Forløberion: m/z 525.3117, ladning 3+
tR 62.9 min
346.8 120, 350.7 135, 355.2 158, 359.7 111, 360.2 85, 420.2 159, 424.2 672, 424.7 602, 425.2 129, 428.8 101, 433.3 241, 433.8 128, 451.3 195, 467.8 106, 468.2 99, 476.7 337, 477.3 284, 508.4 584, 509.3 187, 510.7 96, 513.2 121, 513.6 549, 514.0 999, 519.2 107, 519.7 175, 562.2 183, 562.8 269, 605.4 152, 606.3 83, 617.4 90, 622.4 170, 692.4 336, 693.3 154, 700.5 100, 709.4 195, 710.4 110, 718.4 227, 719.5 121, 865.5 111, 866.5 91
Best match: [TMTpro]-LQATFSNGK[TMTpro] (99%)
Modifications: a TMTpro tag on the N-terminus and a TMTpro tag on K9; Molecular formula: C58[13C]14H118N14[15N]4O20; Theoretical neutral mass: 1572.9121 Da; Precursor error: +0.8 ppm; Share of listed intensity explained: 46%; Bonds covered: 6 of 8; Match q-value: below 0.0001; From protein: Putative protease (KY5_3968c, A0A291QBV5)
Peak annotations: 355.2 y4(2+); 359.7 b4(2+); 424.2 b5-H2O(2+); 428.8 y5(2+); 433.8 b5(2+); 451.3 y1; 467.8 b6-H2O(2+); 476.7 b6(2+); 508.4 y2; 509.3 y2 iso1; 562.2 b8(2+); 605.4 y3-NH3; 617.4 b3; 622.4 y3; 700.5 b4-H2O; 709.4 y4; 710.4 y4 iso1; 718.4 b4; 719.5 b4 iso1; 865.5 b5

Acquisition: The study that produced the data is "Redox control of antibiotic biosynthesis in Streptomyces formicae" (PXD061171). The sample analysed here came from Streptomyces formicae. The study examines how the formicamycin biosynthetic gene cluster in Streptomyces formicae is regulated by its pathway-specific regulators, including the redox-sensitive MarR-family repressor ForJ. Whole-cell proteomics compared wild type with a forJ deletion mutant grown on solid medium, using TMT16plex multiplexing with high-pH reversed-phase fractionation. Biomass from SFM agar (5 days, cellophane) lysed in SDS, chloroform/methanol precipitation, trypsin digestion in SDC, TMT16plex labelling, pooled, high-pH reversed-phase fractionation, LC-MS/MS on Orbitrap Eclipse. Sample conditions: material: whole-cell biomass; medium: SFM agar; time: 5 days growth. Digestion of the proteins employed trypsin. Fragmentation: CID; instrument: Orbitrap Eclipse. MS2 resolution: low (0.5 m/z tolerance).